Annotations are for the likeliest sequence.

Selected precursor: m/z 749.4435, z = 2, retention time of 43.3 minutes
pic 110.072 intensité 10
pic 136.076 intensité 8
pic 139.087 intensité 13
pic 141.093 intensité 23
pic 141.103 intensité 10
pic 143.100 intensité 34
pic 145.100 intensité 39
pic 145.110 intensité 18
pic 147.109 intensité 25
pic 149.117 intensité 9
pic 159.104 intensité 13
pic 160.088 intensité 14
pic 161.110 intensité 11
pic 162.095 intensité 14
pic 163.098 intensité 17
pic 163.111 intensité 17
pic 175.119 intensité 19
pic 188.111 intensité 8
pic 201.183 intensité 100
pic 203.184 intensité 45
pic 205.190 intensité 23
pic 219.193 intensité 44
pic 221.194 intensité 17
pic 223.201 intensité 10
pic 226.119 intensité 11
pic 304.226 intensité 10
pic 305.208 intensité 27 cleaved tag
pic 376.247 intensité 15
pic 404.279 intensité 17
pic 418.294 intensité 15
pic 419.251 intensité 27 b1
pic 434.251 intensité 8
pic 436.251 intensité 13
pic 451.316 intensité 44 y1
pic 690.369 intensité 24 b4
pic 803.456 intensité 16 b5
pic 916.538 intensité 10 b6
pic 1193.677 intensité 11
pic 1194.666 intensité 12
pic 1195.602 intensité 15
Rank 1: (itraq8)-NGVDLLMK(itraq8)
Assignment confidence: 0.90
PTMs: an iTRAQ 8-plex tag on the N-terminus and an iTRAQ 8-plex tag on K8
Formula: C52[13C]14H116N16[15N]2O18S
Calculated monoisotopic mass: 1496.8846 Da
Matched intensity: 18%
Cleavages seen: 5 of 7
Measured neutral mass: 1496.872 Da
Residues whose order the peaks leave open: G2-D4

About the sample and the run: The biological source of the sample is Homo sapiens. Protein digestion was performed with trypsin. Note that the instrument was Q Exactive.